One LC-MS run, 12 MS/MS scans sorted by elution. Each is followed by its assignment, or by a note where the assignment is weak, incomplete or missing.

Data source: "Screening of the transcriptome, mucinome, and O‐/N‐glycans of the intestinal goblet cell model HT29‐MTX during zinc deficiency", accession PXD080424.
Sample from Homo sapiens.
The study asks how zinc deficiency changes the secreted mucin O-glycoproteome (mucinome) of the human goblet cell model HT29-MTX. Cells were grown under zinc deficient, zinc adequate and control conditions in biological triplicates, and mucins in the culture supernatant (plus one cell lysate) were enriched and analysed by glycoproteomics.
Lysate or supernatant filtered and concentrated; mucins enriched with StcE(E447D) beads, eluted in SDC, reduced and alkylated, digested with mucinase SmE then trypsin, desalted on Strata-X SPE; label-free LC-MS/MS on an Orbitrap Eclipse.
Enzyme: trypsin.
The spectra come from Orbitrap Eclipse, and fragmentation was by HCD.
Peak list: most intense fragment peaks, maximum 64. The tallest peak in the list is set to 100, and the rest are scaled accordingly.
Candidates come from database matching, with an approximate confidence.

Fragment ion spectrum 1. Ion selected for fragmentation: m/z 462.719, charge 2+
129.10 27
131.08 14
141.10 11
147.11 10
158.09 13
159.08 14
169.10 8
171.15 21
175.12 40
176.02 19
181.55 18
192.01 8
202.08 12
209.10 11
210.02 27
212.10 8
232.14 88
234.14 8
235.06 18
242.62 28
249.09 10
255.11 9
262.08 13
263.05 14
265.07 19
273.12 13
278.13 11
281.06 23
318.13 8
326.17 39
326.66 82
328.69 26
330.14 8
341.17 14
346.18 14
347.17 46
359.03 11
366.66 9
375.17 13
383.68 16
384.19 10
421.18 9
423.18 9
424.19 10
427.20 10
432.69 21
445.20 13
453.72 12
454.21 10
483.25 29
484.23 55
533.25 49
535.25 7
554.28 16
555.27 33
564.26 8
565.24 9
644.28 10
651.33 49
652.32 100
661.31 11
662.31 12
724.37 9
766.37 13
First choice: ASNPAHN(deam)GR
Probability: 99%
Elemental formula: C36H57N15O14 | Measured neutral mass: 923.423 Da
Peak labels:
- 652.32: y6
- 232.14: y2
- 326.66: y6 2+
- 484.23: y4
- 347.17: y3
- 175.12: y1
- 555.27: y5
- 242.62: y4 2+
- 383.68: y7 2+
- 131.08: a2
- 159.08: b2
- 375.17: y7-NH3 2+
- 766.37: y7
- 273.12: b3
- 158.09: y1-NH3
- 453.72: prec-H2O 2+
- 202.08: SN internal
- 141.10: PA-CO internal
- 278.13: y5 2+
- 427.20: y8 2+
- 424.19: b5-NH3
- 454.21: prec-NH3 2+
- 366.66: b8-H2O 2+
- 255.11: b3-H2O
- 212.10: NP internal
- 169.10: PA internal
- 330.14: y3-NH3

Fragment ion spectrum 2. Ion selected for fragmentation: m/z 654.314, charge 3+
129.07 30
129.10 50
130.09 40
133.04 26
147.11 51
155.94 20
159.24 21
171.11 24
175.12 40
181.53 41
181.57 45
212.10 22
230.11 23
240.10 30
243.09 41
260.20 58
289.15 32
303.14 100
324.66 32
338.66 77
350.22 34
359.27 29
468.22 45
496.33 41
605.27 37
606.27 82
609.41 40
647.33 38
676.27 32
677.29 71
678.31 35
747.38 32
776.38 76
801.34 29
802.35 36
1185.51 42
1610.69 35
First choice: QQTQ(-nh3)HAVEGDC(cam)DIHVLK
Probability: 30%
Alternative assignments: QQ(-nh3)TQHAVEGDC(cam)DIHVLK - 25%; Q(-nh3)QTQHAVEGDC(cam)DIHVLK - 5%; something unlisted - 40%
Measured neutral mass: 1959.920 Da
Peak labels for the leading candidate:
- 606.27: b5
- 776.38: b7
- 677.29: b6
- 260.20: y2
- 147.11: y1
- 129.10: y1-H2O
- 496.33: y4
- 130.09: y1-NH3
- 609.41: y5
- 240.10: b2-NH3
- 359.27: y3
- 133.04: immonium C(cam)

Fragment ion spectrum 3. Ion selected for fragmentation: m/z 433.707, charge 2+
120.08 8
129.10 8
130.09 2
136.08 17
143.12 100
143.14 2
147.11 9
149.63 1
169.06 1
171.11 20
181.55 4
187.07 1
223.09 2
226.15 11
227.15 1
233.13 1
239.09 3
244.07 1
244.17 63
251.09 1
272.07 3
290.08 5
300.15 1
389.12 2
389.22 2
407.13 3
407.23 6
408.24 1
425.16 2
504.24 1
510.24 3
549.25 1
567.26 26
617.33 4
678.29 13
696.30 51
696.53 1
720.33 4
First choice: GLEGCYPK
Probability: 99%
Elemental formula: C38H59N9O12S | Measured neutral mass: 865.399 Da
Peak labels:
- 143.12: a2
- 244.17: y2
- 696.30: y6
- 567.26: y5
- 171.11: b2
- 136.08: immonium Y
- 678.29: y6-H2O
- 226.15: y2-H2O
- 147.11: y1
- 129.10: y1-H2O
- 407.23: y3
- 290.08: EGC internal
- 510.24: y4
- 272.07: EGC-H2O internal
- 130.09: y1-NH3
- 389.22: y3-H2O
- 169.06: EG-H2O internal
- 187.07: EG internal
- 300.15: b3

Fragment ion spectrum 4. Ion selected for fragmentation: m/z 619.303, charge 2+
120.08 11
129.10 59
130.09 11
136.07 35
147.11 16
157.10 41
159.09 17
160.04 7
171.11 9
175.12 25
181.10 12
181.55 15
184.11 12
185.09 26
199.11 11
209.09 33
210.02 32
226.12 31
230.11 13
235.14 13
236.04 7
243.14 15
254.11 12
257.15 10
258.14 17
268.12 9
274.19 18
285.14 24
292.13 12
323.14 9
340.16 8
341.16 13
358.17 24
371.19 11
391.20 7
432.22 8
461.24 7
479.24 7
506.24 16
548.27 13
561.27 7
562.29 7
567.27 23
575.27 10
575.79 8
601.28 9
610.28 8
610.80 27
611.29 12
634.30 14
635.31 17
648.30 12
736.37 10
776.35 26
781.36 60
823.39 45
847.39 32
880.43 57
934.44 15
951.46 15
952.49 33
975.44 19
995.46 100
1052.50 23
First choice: NKDVFQCEVR
Probability: 99%
Elemental formula: C52H84N16O17S | Measured neutral mass: 1236.591 Da
Peak labels:
- 995.46: y8
- 781.36: y6
- 880.43: y7
- 226.12: b2-NH3
- 610.80: prec-NH3 2+
- 175.12: y1
- 358.17: b3
- 274.19: y2
- 506.24: y4
- 243.14: b2
- 634.30: y5
- 120.08: immonium F
- 340.16: b3-H2O
- 562.29: y9 2+

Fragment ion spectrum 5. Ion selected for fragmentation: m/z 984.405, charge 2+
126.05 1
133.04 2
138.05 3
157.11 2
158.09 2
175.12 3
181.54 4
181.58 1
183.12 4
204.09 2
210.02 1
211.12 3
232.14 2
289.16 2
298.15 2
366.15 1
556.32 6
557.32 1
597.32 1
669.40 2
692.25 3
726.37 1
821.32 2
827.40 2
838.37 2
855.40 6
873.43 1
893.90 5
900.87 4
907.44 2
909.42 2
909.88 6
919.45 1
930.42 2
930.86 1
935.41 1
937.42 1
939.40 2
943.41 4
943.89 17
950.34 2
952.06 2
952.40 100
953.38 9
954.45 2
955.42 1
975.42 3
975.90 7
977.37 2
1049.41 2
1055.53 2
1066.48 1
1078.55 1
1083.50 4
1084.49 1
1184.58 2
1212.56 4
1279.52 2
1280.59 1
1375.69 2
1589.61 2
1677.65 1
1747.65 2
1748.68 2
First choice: RAFSYTEVEEC(cam)GC(cam)M(ox)GR
Probability: 90%
Elemental formula: C79H122N24O29S3 | Measured neutral mass: 1966.795 Da
Peak labels:
- 952.40: prec-CH4SO 2+
- 975.90: prec-NH3 2+
- 855.40: b7
- 1083.50: b9
- 1212.56: b10
- 175.12: y1
- 211.12: b2-NH3
- 692.25: y6-CH4SO
- 954.45: b8
- 232.14: y2
- 838.37: b7-NH3
- 158.09: y1-NH3
- 1049.41: y9-CH4SO
- 133.04: immonium C(cam)
- 157.11: y1-H2O
- 827.40: a7
- 950.34: y8-CH4SO
- 1589.61: b13
- 1066.48: b9-NH3
- 726.37: b6

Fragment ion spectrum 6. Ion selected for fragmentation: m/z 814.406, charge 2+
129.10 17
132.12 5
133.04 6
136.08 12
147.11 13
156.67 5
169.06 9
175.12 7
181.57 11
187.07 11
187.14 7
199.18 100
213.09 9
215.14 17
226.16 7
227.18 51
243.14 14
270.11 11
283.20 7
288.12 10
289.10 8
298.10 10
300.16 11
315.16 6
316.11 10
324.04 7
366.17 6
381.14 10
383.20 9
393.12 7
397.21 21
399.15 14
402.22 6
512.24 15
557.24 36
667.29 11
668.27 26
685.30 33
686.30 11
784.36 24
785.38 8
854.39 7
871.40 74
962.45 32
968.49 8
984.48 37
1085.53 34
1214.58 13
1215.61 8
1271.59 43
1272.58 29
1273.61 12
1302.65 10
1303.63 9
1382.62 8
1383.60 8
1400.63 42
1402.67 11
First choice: LLEGETLSVQC(cam)SYK via the M+1 peak
Probability: 99%
Elemental formula: C70H115N17O25S | Measured neutral mass: 1626.797 Da (M+1 peak)
Peak labels:
- 199.18: a2
- 871.40: y7
- 227.18: b2
- 1271.59: y11
- 1400.63: y12
- 984.48: y8
- 557.24: y4
- 1085.53: y9
- 685.30: y5
- 668.27: y5-NH3
- 784.36: y6
- 397.21: y3
- 215.14: TL internal
- 129.10: y1-H2O
- 147.11: y1
- 1214.58: y10
- 136.08: immonium Y
- 187.07: EG internal
- 270.11: GET-H2O internal
- 667.29: y5-H2O
- 300.16: LEG internal
- 316.11: EGE internal
- 288.12: GET internal
- 298.10: EGE-H2O internal
- 169.06: EG-H2O internal
- 1382.62: y12-H2O
- 1383.60: y12-NH3
- 289.10: QC(cam) internal
- 187.14: TL-CO internal
- 133.04: immonium C(cam)

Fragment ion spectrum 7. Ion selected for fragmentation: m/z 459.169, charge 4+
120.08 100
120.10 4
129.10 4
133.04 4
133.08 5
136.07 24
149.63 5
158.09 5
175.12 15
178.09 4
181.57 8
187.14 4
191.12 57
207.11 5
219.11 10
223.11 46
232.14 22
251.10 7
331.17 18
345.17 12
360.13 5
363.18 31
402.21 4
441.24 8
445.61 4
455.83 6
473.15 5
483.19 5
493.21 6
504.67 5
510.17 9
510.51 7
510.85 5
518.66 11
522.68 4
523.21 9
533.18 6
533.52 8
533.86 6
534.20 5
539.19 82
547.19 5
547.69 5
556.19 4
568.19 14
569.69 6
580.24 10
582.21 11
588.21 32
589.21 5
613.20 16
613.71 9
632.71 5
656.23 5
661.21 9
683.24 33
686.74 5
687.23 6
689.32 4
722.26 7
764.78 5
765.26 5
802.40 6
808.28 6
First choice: AFSYTEVEEC(cam)GC(cam)MGR and a calcium ion in place of two protons (+37.947 Da), position not fixed by the fragments
Probability: 90%
Measured neutral mass: 1832.647 Da
Peak labels:
- 120.08: immonium F
- 191.12: a2
- 223.11: SY-CO internal
- 683.24: y11 2+
- 363.18: y3
- 136.07: immonium Y
- 232.14: y2
- 175.12: y1
- 568.19: y9 2+
- 345.17: y3-H2O
- 518.66: y8 2+
- 580.24: y5
- 219.11: b2
- 523.21: y4
- 251.10: SY internal
- 808.28: y13 2+
- 764.78: y12 2+
- 158.09: y1-NH3
- 632.71: y10 2+
- 445.61: y7-NH3 2+
- 133.04: immonium C(cam)

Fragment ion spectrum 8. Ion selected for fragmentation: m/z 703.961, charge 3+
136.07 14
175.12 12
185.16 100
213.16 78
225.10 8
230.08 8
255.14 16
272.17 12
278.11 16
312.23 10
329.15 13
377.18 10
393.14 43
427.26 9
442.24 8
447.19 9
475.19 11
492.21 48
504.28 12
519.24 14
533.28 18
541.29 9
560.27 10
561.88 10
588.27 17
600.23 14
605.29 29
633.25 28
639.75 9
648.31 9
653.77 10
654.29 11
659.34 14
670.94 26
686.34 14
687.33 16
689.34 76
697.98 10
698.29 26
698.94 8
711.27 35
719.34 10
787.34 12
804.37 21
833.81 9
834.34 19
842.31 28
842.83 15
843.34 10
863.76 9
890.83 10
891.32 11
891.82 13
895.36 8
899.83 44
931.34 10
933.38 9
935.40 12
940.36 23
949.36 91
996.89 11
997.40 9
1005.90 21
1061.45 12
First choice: VLVDNYFC(cam)GAEDGLSC(cam)PR with a calcium ion in place of two protons (+37.947 Da); the site is not settled
Probability: 90%
Measured neutral mass: 2108.861 Da
Peak labels:
- 185.16: a2
- 949.36: y16 2+
- 213.16: b2
- 689.34: y6
- 492.21: VDNY internal
- 899.83: y15 2+
- 393.14: DNY internal
- 633.25: y16 3+
- 842.31: y14 2+
- 698.29: prec-NH3 3+
- 940.36: y16-H2O 2+
- 804.37: y7
- 1005.90: y17 2+
- 687.33: b6-NH3
- 278.11: NY internal
- 255.14: y2-NH3
- 519.24: y4
- 686.34: b6-H2O
- 136.07: immonium Y
- 891.82: y15-NH3 2+ iso1
- 329.15: VDN internal
- 787.34: y7-NH3
- 272.17: y2
- 175.12: y1
- 996.89: y17-H2O 2+
- 891.32: y15-NH3 2+
- 890.83: y15-H2O 2+
- 312.23: b3
- 541.29: b5
- 833.81: y14-NH3 2+
- 997.40: y17-NH3 2+
- 427.26: b4
- 230.08: DN internal

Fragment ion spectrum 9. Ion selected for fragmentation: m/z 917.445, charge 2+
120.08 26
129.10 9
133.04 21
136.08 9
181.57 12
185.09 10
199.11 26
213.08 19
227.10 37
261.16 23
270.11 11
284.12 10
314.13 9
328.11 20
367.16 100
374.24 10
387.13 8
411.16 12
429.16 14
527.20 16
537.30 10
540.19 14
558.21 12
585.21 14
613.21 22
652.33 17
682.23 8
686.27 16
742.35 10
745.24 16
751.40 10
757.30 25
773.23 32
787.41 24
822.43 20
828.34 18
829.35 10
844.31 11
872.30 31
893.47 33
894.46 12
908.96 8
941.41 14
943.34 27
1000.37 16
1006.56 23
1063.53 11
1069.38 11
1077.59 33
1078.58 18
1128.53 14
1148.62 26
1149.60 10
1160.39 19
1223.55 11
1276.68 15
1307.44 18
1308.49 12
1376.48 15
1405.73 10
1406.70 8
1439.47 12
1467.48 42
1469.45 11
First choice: DPDTEQAALAAVDYINK
Probability: 99%
Elemental formula: C79H124N20O30 | Measured neutral mass: 1832.875 Da
Peak labels:
- 1077.59: y10
- 893.47: y8
- 1148.62: y11
- 757.30: b7
- 1006.56: y9
- 261.16: y2
- 822.43: y7
- 328.11: b3
- 213.08: b2
- 828.34: b8
- 652.33: y5
- 686.27: b6
- 1276.68: y12
- 941.41: b9
- 429.16: b4
- 540.19: b5-H2O
- 558.21: b5
- 537.30: y4
- 1405.73: y13
- 374.24: y3
- 751.40: y6
- 185.09: a2
- 314.13: PDT internal
- 129.10: y1-H2O
- 136.08: immonium Y

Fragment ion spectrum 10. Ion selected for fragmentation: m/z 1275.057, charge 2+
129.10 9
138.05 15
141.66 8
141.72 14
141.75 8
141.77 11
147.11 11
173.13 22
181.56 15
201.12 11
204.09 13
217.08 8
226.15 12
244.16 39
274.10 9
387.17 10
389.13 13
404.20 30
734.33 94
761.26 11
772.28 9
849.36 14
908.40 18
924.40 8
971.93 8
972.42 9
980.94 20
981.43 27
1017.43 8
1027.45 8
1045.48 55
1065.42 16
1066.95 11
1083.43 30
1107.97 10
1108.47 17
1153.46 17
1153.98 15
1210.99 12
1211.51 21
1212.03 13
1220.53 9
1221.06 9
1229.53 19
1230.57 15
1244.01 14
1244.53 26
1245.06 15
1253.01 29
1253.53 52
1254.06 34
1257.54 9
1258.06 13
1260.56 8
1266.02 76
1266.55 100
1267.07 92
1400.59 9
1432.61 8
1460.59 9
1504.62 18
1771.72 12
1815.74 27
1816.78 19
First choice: unassigned
Measured neutral mass: 2548.099 Da

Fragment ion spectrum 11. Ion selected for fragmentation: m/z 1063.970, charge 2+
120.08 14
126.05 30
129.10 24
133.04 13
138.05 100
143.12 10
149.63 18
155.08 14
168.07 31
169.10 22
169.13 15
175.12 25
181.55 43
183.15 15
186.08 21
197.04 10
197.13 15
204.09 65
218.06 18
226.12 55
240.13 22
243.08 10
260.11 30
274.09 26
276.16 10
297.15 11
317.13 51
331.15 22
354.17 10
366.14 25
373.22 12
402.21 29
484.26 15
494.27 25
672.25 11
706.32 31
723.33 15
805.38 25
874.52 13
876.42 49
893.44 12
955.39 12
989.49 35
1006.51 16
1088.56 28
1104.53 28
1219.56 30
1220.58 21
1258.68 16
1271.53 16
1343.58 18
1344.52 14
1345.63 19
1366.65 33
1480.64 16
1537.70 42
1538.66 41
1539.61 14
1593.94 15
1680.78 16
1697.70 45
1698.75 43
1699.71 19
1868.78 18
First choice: none found
Measured neutral mass: 2125.925 Da

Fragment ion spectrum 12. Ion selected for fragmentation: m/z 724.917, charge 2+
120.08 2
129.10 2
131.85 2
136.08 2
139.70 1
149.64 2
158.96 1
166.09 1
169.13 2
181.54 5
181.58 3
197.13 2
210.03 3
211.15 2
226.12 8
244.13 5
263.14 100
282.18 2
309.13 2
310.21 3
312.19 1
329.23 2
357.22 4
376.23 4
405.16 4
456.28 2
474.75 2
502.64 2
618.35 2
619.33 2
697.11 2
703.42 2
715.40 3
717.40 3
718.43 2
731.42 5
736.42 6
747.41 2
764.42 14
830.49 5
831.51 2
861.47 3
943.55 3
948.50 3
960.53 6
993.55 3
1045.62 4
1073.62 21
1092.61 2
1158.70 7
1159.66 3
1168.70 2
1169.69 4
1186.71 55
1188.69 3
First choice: GSVLVNGHPVLLPF
Probability: 99%
Elemental formula: C69H109N17O17 | Measured neutral mass: 1447.819 Da
Peak labels:
- 263.14: y2
- 1186.71: b12
- 1073.62: b11
- 764.42: b8
- 226.12: b3-H2O
- 1158.70: a12
- 960.53: b10
- 736.42: a8
- 244.13: b3
- 357.22: b4
- 376.23: y3
- 1045.62: a11
- 1169.69: b12-NH3
- 1188.69: y11-NH3
- 861.47: b9
- 993.55: y9
- 310.21: PVL internal
- 1092.61: y10
- 1168.70: b12-H2O
- 456.28: b5
- 120.08: immonium F
- 166.09: y1